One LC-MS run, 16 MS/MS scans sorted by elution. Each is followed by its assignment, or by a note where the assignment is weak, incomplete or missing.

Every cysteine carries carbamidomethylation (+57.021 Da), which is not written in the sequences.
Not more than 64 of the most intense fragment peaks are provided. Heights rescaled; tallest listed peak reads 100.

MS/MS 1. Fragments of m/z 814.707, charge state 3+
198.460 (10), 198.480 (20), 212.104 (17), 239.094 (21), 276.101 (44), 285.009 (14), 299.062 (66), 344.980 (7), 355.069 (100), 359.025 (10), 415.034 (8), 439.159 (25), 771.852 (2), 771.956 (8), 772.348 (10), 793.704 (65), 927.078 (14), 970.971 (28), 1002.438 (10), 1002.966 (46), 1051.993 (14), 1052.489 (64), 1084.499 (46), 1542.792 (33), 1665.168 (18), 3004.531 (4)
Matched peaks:
276.101 b2 +M(+15.99)Q
439.159 b3 +Y
212.104 b2-CH4SO
Candidate sequences: {"M(+15.99)QYGEEM(+15.99)PQNHAEPSRPRPR": "60%"}

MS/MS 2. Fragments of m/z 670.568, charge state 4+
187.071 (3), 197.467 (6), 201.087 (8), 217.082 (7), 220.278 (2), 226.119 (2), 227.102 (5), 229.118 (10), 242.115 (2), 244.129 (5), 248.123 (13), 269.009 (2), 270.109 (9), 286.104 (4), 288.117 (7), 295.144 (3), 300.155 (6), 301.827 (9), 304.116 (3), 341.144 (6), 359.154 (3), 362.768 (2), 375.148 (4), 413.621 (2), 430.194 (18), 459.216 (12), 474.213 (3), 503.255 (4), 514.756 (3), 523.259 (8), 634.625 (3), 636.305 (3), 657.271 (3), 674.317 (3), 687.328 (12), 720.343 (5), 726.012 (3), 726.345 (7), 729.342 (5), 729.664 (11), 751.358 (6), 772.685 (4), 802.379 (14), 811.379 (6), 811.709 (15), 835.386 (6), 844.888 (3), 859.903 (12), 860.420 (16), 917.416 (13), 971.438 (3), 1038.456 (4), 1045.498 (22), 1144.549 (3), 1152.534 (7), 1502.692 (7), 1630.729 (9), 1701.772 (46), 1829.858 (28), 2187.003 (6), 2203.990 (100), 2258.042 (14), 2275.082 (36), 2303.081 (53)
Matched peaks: none
Candidate sequences: no confident match

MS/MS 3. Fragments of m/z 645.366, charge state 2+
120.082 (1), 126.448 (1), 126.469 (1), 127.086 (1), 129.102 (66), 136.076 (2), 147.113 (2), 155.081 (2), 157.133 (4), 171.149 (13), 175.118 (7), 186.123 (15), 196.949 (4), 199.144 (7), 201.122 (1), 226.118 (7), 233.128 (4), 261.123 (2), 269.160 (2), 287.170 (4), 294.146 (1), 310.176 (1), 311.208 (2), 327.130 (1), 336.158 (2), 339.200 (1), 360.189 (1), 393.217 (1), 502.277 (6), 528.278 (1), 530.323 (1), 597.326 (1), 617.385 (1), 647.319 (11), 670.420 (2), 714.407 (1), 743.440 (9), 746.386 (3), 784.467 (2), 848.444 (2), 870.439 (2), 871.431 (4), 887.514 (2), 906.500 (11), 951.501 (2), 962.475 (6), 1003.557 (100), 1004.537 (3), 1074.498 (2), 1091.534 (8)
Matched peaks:
175.118 y1 +R
530.323 y4 +ELL
743.440 y6 +VN
906.500 y7 +Y
1003.557 y8 +P
502.277 y8^2
287.170 b3 +TGK
269.160 b3-H2O
871.431 b8-H2O
186.123 int. GK
233.128 int. PY-CO
261.123 int. PY
360.189 int. PYV
136.076 immonium Y
Candidate sequences: {"TGKPYVNELLR": "75%"}

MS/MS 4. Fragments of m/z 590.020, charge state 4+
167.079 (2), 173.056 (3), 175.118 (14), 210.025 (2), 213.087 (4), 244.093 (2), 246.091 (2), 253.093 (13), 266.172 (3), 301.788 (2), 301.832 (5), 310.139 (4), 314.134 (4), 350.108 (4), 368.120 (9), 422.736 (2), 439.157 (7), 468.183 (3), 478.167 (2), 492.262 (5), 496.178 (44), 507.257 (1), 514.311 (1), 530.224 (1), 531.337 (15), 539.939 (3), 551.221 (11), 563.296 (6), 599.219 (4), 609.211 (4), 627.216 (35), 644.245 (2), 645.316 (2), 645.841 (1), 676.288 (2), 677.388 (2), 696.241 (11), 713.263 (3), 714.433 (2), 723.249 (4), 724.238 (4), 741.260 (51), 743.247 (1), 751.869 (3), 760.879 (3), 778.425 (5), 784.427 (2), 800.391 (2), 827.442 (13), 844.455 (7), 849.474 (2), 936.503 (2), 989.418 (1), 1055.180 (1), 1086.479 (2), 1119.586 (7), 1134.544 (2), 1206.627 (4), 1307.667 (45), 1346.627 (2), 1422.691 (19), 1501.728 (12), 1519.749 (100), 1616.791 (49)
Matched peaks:
175.118 y1 +R
531.337 y4 +TVR
266.172 y4^2
844.455 y7 +PTD
422.736 y7^2
1119.586 y9 +FQ
1206.627 y10 +S
1307.667 y11 +T
1422.691 y12 +D
1519.749 y13 +P
507.257 y13^3
1616.791 y14 +P
253.093 b2 +HD
368.120 b3 +D
439.157 b4 +A
496.178 b5 +G
627.216 b6 +M
741.260 b7 +N
468.183 b9^2 +PP
514.311 y4-NH3
827.442 y7-NH3
1501.728 y13-H2O
751.869 y13-NH3^2
800.391 y14-NH3^2
350.108 b3-H2O
478.167 b5-H2O
609.211 b6-H2O
723.249 b7-H2O
724.238 b7-NH3
713.263 a7
213.087 int. PD
244.093 int. DAG
246.091 int. MN
310.139 int. PPD
314.134 int. PDT
676.288 int. PDTSFQ
Candidate sequences: {"HDDAGMNPPDTSFQPTDTVRR": "99%"}
PTMs: none
Explained intensity: 85%
Bond coverage: 14 of 20
Order not shown by the fragments: H1-D2, F13-Q14, P15-D17, T18-R20

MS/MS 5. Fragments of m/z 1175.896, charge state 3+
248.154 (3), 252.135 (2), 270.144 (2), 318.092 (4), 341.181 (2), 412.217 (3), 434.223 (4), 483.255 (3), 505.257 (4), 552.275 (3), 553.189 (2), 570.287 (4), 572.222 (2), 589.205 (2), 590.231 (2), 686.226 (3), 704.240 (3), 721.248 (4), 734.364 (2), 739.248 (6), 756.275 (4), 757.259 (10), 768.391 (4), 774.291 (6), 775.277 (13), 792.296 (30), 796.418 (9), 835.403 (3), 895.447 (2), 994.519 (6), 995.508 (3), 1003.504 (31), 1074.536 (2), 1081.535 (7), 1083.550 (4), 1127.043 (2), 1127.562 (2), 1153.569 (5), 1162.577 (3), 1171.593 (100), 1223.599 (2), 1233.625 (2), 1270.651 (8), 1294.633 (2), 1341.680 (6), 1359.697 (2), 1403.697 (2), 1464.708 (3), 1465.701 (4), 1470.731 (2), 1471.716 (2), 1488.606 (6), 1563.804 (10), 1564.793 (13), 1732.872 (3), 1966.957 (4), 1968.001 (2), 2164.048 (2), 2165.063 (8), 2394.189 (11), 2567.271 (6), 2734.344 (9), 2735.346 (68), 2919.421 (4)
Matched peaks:
248.154 y2 +TK
434.223 y4 +GE
505.257 y5 +A
734.364 y7 +TQ
835.403 y8 +T
1003.504 y10 +PA
1074.536 y11 +A
1171.593 y12 +P
1270.651 y13 +V
1341.680 y14 +A
1470.731 y15 +E
1966.957 y20
2165.063 y22 +PT
2394.189 y25 +AAS
2734.344 y29
2919.421 y31 +NA
318.092 b3 +SDD
721.248 b7
792.296 b8 +A
1153.569 y12-H2O
589.205 b6-H2O
704.240 b7-NH3
774.291 b8-H2O
775.277 b8-NH3
270.144 int. PAT
341.181 int. APAT
412.217 int. PATAA
483.255 int. PATAAA
570.287 int. PATTQA
Candidate sequences: {"SDDSTTNAPATAAASPTPAAEKEAVPAPATTQAGETK": "90%"}
PTMs: none
Explained intensity: 58%
Bond coverage: 18 of 36
Order not shown by the fragments: S1-D3, S4-T6, P9-A12, A13-S15, P16-T17, P18-K22, P28-A29, T31-Q32, G34-E35, T36-K37

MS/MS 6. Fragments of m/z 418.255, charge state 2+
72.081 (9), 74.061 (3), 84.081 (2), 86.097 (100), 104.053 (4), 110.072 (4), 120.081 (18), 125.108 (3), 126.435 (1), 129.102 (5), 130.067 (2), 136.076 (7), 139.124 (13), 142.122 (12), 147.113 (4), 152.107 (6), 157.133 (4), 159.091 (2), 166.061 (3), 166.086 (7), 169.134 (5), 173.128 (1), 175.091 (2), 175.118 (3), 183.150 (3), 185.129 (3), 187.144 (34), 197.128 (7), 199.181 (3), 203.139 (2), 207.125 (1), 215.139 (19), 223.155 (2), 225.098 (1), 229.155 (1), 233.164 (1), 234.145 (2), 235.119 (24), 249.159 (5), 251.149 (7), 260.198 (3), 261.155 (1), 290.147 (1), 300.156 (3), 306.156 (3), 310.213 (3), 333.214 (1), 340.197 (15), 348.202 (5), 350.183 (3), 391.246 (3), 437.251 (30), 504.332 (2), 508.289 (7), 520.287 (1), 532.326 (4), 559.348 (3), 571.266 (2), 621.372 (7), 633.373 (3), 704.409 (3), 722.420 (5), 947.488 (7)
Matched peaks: none
Candidate sequences: no confident match

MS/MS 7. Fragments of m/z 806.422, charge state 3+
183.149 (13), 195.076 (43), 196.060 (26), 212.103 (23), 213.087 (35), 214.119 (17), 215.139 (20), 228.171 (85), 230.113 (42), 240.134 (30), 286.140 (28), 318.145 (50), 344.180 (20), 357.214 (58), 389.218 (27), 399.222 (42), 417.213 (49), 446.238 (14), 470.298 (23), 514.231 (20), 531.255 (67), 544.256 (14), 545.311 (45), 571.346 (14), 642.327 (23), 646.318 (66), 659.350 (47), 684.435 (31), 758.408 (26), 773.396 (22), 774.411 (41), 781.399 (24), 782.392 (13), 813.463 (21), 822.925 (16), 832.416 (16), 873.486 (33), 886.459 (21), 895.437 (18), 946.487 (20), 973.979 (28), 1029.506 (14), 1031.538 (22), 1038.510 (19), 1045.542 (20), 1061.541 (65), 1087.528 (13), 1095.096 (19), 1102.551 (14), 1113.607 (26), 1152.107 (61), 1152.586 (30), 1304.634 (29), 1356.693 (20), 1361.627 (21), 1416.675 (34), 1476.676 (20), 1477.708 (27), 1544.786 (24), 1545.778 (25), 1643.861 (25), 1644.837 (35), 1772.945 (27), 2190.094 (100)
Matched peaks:
230.113 y2 +NP
646.318 y6
774.411 y7 +K
873.486 y8 +V
1061.541 y10 +GM
1304.634 y12 +GW
1476.676 y14 +GD
2190.094 y20
773.396 y21^3 +K
228.171 b2 +VK
357.214 b3 +E
470.298 b4 +L
571.346 b5 +T
684.435 b6 +I
813.463 b7 +E
1113.607 b10 +KGD
1356.693 b12 +GW
1544.786 b14 +GM
1643.861 b15 +V
886.459 b16^2 +K
212.103 y2-H2O
213.087 y2-NH3
318.145 int. PGY
344.180 int. ELT
417.213 int. PGYV
446.238 int. KPGY
531.255 int. PGYVN
1545.778 b14+i
Candidate sequences: {"VKELTIEKGDGWGMVKPGYVNP": "99%"}
PTMs: none
Explained intensity: 53%
Bond coverage: 14 of 21
Order not shown by the fragments: G9-D10, G11-W12, G13-M14, P17-V20, N21-P22

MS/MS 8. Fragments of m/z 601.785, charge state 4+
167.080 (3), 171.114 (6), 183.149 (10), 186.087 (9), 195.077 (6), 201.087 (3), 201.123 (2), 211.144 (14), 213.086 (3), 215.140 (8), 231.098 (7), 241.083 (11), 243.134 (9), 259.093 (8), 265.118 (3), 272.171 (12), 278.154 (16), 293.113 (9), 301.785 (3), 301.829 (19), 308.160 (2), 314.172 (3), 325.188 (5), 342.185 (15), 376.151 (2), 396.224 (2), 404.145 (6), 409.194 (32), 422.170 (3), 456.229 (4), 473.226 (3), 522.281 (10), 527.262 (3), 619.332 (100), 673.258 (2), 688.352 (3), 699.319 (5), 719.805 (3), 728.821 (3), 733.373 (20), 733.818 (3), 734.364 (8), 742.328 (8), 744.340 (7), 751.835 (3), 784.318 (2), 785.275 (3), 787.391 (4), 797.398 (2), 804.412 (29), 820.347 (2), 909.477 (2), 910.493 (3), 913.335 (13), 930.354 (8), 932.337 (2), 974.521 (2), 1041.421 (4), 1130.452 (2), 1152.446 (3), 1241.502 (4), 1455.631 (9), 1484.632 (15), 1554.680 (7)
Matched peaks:
278.154 y2 +MK
409.194 y3 +M
522.281 y4 +I
619.332 y5 +P
733.373 y6 +N
804.412 y7 +A
974.521 y9 +AV
259.093 b2 +EE
787.391 y7-NH3
241.083 b2-H2O
404.145 b3-H2O
785.275 b6-H2O
913.335 b7-H2O
1041.421 b8-H2O
1484.632 b12-NH3
742.328 b12-H2O^2
231.098 a2
171.114 int. AV
183.149 int. PI-CO
186.087 int. AN
201.087 int. EA
211.144 int. PI
215.140 int. EL-CO
243.134 int. EL
265.118 int. EY-CO
293.113 int. EY
314.172 int. LEA
325.188 int. NPI
342.185 int. PIM
396.224 int. ANPI
456.229 int. NPIM
473.226 int. PIMM
Candidate sequences: {"EEYEDHQKELEAVANPIMMK": "90%"}
PTMs: none
Explained intensity: 73%
Bond coverage: 8 of 19
Order not shown by the fragments: Y3-E11, A12-V13, M19-K20

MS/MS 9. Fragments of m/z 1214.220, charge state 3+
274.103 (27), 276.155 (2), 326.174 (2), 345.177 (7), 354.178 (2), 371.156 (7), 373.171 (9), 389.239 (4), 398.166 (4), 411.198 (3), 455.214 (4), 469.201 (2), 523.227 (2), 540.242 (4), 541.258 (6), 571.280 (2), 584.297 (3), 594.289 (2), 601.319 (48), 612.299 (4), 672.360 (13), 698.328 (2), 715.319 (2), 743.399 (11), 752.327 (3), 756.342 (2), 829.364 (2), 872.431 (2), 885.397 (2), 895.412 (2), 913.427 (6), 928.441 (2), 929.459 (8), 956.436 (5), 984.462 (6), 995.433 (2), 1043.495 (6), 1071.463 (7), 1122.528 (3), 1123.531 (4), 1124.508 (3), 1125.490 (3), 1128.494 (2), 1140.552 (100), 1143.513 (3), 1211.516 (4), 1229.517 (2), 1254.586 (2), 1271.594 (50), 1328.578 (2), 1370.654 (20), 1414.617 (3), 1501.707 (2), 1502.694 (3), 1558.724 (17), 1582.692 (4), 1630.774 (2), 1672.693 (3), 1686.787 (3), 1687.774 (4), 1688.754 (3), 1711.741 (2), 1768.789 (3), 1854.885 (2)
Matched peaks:
276.155 y2 +EK
389.239 y3 +L
601.319 y5 +PD
672.360 y6 +A
743.399 y7 +A
872.431 y8 +E
929.459 y9 +G
1043.495 y10 +N
1140.552 y11 +P
1271.594 y12 +M
1370.654 y13 +V
1501.707 y14 +M
1558.724 y15 +G
1686.787 y17 +GA
1854.885 y19 +PA
956.436 y20^2 +G
274.103 b3 +SDA
373.171 b4 +V
571.280 b6 +PT
913.427 b10
984.462 b11 +A
1328.578 b15
584.297 y5-NH3
1122.528 y11-H2O
1123.531 y11-NH3
1254.586 y12-NH3
895.412 b10-H2O
1711.741 b20-H2O
345.177 a4
326.174 int. PDL
354.178 int. PAGAG
371.156 int. PTGD
398.166 int. PNGE
455.214 int. PDLE
469.201 int. PNGEA
540.242 int. PNGEAA
541.258 int. PTGDGL
Candidate sequences: {"SDAVPTGDGLAGSAEDASAGGPAGAGMVMPNGEAAPDLEK": "99%"}
PTMs: none
Explained intensity: 84%
Bond coverage: 22 of 39
Order not shown by the fragments: S1-A3, P5-T6, G7-L10, G12-E15, D16-G20, P22-A23, G24-A25, P36-D37, E39-K40

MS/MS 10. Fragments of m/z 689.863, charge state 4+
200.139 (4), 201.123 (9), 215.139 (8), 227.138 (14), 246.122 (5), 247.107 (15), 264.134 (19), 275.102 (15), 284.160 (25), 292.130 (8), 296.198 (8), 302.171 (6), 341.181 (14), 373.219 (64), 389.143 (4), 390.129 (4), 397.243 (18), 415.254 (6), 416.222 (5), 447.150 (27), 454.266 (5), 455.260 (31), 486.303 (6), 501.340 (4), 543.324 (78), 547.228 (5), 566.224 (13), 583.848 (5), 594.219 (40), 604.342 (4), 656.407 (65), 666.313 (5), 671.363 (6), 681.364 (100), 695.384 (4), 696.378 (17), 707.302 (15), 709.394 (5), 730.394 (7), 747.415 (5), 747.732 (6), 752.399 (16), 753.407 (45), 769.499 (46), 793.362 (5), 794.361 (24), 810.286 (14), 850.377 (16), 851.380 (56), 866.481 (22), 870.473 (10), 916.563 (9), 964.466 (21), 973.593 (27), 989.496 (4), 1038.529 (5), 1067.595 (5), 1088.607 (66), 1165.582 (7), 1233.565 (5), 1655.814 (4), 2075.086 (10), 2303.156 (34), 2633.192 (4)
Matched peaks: none
Candidate sequences: no confident match
Some peaks fit a peptide that may have been co-isolated: QYDGFLLGIPTR, 2+, precursor 690.37. Ions: b2 292.130, y3 373.219, y4 486.303, y5 543.324, y6 656.407, y8 916.563, y10 1088.607

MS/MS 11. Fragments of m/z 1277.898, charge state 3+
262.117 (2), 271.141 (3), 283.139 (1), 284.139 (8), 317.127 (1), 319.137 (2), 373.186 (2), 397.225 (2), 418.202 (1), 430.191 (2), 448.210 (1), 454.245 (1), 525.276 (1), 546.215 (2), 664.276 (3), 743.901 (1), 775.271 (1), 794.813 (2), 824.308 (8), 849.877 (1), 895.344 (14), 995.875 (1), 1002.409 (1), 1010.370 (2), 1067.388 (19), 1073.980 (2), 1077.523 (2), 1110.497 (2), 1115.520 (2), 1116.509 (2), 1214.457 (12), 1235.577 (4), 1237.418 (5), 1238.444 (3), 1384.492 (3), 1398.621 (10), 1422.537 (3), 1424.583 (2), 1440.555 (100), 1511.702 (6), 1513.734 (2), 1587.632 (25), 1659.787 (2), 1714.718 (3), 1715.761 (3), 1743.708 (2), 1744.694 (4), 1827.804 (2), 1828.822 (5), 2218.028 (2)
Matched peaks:
664.276 y6
824.308 y7 +C
895.344 y8 +A
1010.370 y9 +D
1067.388 y10 +G
1214.457 y11 +F
1440.555 y13 +PE
1587.632 y14 +F
1743.708 y16 +GV
317.127 b4
1077.523 b11
430.191 y4-H2O
1422.537 y13-H2O
262.117 int. FN
271.141 int. NGV
284.139 int. PW
319.137 int. FNG
397.225 int. PWL
454.245 int. PWLG
546.215 int. PEFGD
Candidate sequences: {"GAGMPWLGAVHGSDTNYIFNGVFPEFGDACSEEDGK": "90%"}
PTMs: only the fixed ones
Explained intensity: 74%
Bond coverage: 11 of 35
Order not shown by the fragments: G1-M4, P5-H11, G12-N20, G21-V22, P24-E25, S31-K36

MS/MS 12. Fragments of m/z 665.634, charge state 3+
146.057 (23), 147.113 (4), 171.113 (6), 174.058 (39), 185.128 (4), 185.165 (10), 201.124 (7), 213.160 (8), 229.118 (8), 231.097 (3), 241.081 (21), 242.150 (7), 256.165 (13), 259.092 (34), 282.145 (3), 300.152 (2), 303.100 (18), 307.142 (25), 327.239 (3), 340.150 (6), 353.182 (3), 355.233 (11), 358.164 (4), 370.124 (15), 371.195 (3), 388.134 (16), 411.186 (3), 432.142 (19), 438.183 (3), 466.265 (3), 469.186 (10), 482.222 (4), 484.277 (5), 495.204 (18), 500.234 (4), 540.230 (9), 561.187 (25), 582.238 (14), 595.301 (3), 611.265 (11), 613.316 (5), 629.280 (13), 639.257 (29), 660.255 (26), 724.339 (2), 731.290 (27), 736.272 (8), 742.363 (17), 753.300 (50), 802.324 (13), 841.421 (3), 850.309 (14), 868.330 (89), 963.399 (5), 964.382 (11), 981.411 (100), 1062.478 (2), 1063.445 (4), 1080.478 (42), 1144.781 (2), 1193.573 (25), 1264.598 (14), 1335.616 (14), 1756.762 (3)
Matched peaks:
147.113 y1 +K
307.142 y2 +C
438.183 y3 +M
495.204 y4 +G
582.238 y5 +S
639.257 y6 +G
753.300 y7 +N
868.330 y8 +D
981.411 y9 +I
1080.478 y10 +V
1193.573 y11 +L
1264.598 y12 +A
174.058 b1 +(+42.01)-M
303.100 b2 +E
432.142 b3 +E
561.187 b4 +E
660.255 b5 +V
731.290 b6 +A
802.324 b7 +A
736.272 y7-NH3
850.309 y8-H2O
963.399 y9-H2O
964.382 y9-NH3
1062.478 y10-H2O
1063.445 y10-NH3
171.113 int. VA
185.128 int. AL
185.165 int. LV-CO
201.124 int. EV-CO
213.160 int. LV
229.118 int. EV
231.097 int. EE-CO
241.081 int. EE-H2O
242.150 int. VAA
256.165 int. AAL
259.092 int. EE
282.145 int. EVA-H2O
300.152 int. EVA
355.233 int. VAAL
370.124 int. EEE-H2O
371.195 int. EVAA
388.134 int. EEE
Candidate sequences: {"(+42.01)-MEEEVAALVIDNGSGMCK": "99%"}
PTMs: acetylation on the N-terminus
Explained intensity: 84%
Bond coverage: 17 of 17
Order not shown by the fragments: none

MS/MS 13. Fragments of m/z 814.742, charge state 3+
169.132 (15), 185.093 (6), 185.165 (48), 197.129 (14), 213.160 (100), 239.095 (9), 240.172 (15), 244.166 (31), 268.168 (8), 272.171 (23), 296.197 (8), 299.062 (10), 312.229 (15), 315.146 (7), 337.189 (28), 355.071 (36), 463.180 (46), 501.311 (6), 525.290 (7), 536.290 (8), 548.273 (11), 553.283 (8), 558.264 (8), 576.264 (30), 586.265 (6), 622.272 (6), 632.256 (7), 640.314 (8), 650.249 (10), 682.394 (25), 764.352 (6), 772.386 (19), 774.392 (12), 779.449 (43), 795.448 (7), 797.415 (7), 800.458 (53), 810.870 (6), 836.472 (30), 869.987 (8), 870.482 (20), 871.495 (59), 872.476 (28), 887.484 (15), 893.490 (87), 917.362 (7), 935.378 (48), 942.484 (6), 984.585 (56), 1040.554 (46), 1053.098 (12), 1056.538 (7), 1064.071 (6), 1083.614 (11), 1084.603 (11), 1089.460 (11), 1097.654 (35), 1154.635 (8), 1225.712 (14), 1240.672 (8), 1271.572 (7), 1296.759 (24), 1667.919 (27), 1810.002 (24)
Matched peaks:
244.166 y2 +PK
682.394 y6
779.449 y7 +P
836.472 y8 +G
893.490 y9 +G
1040.554 y10 +F
1240.672 y12 +SL
935.378 b10
1089.460 b12 +PG
586.265 b7-CH4SO
632.256 b7-H2O
917.362 b10-H2O
1271.572 b14-H2O
268.168 int. GLP
536.290 int. PPPML
553.283 int. PGMPGI
Candidate sequences: {"MSGGM(+15.99)GLPGMPGISLFGGPPPMLPK": "60%", "M(+15.99)SGGMGLPGMPGISLFGGPPPMLPK": "20%", "MSGGMGLPGM(+15.99)PGISLFGGPPPMLPK": "10%"}
Same sequence; the site is what is uncertain.

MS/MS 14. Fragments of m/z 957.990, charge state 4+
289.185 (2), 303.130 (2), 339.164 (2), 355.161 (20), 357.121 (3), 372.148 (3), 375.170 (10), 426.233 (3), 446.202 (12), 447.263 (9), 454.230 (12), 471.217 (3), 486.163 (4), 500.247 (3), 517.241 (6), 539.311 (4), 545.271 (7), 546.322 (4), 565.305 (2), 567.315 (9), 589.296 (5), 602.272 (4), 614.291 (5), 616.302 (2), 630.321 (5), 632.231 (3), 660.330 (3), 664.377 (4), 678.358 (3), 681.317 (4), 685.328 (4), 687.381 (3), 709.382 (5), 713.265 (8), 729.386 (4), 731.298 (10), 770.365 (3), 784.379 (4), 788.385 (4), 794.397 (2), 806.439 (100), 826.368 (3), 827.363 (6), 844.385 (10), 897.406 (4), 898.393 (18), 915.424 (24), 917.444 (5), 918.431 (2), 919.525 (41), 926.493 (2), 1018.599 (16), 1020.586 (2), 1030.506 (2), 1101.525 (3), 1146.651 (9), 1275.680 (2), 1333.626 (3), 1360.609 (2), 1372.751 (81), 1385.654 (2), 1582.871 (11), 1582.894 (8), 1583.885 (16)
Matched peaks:
289.185 y3 +AAK
447.263 y5 +SA
546.322 y6 +V
709.382 y7 +Y
806.439 y8 +P
919.525 y9 +L
1018.599 y10 +V
1146.651 y11 +Q
1275.680 y12 +E
1372.751 y13 +P
1582.894 y15 +PL
632.231 b5
731.298 b6 +V
844.385 b7 +L
915.424 b8 +A
1360.609 b12
565.305 y11-NH3^2
678.358 y13-NH3^2
357.121 b3-H2O
486.163 b4-H2O
826.368 b7-H2O
827.363 b7-NH3
897.406 b8-H2O
898.393 b8-NH3
303.130 int. SNT
355.161 int. PEQ
372.148 int. NEQ
426.233 int. NTPL
446.202 int. APYN
454.230 int. PEQV
471.217 int. NEQV
545.271 int. PYNAV
567.315 int. PEQVL
589.296 int. PYVSAA
Candidate sequences: {"EMNEQVLAPYNAVSVGELSNTPLPEQVLPYVSAAAK": "90%"}
PTMs: none
Explained intensity: 77%
Bond coverage: 16 of 35
Order not shown by the fragments: E1-Q5, P9-A12, V13-T21, P22-L23, S32-A33, A34-K36

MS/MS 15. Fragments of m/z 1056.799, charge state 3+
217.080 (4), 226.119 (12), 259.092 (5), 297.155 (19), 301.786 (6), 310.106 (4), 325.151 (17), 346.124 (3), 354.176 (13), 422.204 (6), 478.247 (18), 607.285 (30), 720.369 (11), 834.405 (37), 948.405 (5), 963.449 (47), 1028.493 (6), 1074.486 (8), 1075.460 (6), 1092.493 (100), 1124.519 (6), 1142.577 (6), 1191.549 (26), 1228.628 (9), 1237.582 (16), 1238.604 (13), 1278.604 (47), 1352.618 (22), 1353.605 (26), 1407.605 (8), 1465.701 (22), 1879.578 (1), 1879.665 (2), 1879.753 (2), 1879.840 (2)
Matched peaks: none
Candidate sequences: no reliable match

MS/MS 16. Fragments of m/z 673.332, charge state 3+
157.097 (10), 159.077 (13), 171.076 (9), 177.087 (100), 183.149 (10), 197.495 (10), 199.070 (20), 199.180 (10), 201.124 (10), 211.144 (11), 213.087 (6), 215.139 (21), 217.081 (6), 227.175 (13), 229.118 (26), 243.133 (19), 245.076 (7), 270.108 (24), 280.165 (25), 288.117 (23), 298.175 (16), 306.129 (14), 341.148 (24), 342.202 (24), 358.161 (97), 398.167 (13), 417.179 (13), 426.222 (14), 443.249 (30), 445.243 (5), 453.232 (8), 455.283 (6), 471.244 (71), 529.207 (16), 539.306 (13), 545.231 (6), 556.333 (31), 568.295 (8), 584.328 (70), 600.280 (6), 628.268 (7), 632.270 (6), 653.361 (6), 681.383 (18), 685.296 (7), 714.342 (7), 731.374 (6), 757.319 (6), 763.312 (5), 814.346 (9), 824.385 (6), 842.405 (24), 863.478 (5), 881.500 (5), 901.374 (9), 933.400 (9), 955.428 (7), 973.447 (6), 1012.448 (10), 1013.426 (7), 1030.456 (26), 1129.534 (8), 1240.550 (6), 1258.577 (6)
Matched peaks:
177.087 y2 +SA
306.129 y3 +E
933.400 y9
243.133 b2 +LE
358.161 b3 +D
471.244 b4 +L
584.328 b5 +L
681.383 b6 +P
881.500 b8 +LS
159.077 y2-H2O
288.117 y3-H2O
453.232 b4-H2O
215.139 a2
443.249 a4
556.333 a5
157.097 int. GV
183.149 int. LP-CO
199.070 int. ES-H2O
199.180 int. LL-CO
201.124 int. LS
211.144 int. LP
213.087 int. PD
217.081 int. ES
227.175 int. LL
229.118 int. DL
245.076 int. ED
270.108 int. GPD
280.165 int. PLS-H2O
298.175 int. PLS
341.148 int. PDQ
342.202 int. DLL
398.167 int. GPDQ
417.179 int. FGPD
445.243 int. PLSF
529.207 int. PDQMG
Candidate sequences: {"LEDLLPLSFGPDQMGVESA": "99%"}
PTMs: none
Explained intensity: 76%
Bond coverage: 9 of 18
Order not shown by the fragments: L1-E2, L7-S8, F9-G10, P11-V16, S18-A19

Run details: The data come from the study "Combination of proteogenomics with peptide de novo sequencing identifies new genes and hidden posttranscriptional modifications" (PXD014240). The sample originates from Sordaria macrospora. Sample details: strain: R19027 (wild type); genotype: wild type; genome: PRJNA391581; material: mycelium; time: 7 days; medium: BMM liquid medium; method: trypsin digestion, pH 8. Digestion was done with trypsin.